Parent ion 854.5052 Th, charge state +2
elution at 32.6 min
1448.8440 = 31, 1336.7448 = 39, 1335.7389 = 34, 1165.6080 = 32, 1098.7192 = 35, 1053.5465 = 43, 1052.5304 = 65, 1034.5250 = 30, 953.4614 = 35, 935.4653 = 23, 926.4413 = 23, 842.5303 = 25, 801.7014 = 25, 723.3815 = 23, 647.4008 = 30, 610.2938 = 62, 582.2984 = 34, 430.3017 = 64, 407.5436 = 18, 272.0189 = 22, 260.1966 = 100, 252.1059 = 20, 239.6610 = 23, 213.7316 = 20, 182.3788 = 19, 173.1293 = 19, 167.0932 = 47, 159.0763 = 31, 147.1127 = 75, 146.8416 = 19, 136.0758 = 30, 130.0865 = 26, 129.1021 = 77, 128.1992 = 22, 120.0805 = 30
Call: SALSGH(cam)LETVILGLLK
Estimated probability: 0.70
Precursor neutral mass: 1706.996 Da
Peak assignments: y1-H2O 129.10, y1-NH3 130.09, y1 147.11, b2 159.08, y2 260.20, y4 430.30, a6 582.30, b6 610.29, b7 723.38, b9-H2O 935.47, b9 953.46, b10-H2O 1034.53, b10 1052.53, y10 1098.72, b11 1165.61, b13 1335.74, b13 M+1 1336.74

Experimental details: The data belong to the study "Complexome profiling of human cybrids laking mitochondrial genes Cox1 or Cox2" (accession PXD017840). Origin (species): Homo sapiens. Conditions of this sample: run type: fraction series; strain: 143B osteosarcoma-derived cybrid; genotype: lacking mitochondrial MT-CO2 (Cox2); extract: blue-native gel slice, in-gel tryptic digest; fraction: 37. Protease for the digest: trypsin. Fragmentation was carried out by HCD, with Q Exactive as the instrument.